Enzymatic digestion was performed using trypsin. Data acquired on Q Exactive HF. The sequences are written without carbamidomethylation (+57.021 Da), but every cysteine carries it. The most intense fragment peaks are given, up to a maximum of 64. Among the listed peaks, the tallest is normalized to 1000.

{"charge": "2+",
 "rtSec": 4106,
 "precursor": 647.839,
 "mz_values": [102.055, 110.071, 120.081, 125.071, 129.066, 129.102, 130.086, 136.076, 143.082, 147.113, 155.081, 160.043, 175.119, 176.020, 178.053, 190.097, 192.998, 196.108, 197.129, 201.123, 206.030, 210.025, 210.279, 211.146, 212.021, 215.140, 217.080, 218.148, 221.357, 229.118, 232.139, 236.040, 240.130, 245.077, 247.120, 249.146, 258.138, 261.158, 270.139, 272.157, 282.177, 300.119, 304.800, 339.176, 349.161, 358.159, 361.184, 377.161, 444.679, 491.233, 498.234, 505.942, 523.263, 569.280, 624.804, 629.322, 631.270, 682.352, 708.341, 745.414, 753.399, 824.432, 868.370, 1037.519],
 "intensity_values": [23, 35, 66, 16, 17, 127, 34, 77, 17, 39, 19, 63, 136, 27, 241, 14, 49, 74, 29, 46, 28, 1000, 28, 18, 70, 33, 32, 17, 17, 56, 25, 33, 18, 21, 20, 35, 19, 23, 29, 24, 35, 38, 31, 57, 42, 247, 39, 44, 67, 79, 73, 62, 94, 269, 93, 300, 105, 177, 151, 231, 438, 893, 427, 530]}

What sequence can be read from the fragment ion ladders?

Precursor at m/z 647.839 and 2+, hence neutral mass 1293.663 Da.

y series (read from the C-terminus; start 19.018, water plus a proton):
y1 175.119: +156.101 = R
y2 232.139: +57.020 = G
y3 361.184: +129.045 = E
y4 498.234: +137.050 = H
y5 569.280: +71.046 = A
y6 682.352: +113.072 = L/I
y7 753.399: +71.047 = A
y8 824.432: +71.033 = A
What is left from the last y ion to MH+: 470.24 = a gap (residues unknown)

Series: b; read from: N-terminus; start: a proton (1.007):
b2 229.118: +228.111 = a gap that could be D + L/I, or E + V, or M + P
b3 358.159: +129.041 = E

Given the precursor mass, the b ion at 358.159 and the y ion at 824.432 break bonds that are 113.09 apart: L/I

Combined: [228.111]ELAALAHEGR. These steps give only the mass of each gap. Leu and Ile weigh the same, so both are written L.

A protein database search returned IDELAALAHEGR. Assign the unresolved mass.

The gap of 228.111 is ID, calculated 228.111.
Its calculated mass is 1293.668 Da, and the precursor gives 1293.663.

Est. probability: 99%
Fragment assignments: {"824.432": "y8", "753.399": "y7", "569.280": "y5", "358.159": "b3", "682.352": "y6", "175.119": "y1", "523.263": "b10-H2O^2", "498.234": "y4", "229.118": "b2", "201.123": "a2", "361.184": "y3", "110.071": "imm. H", "232.139": "y2", "102.055": "imm. E"}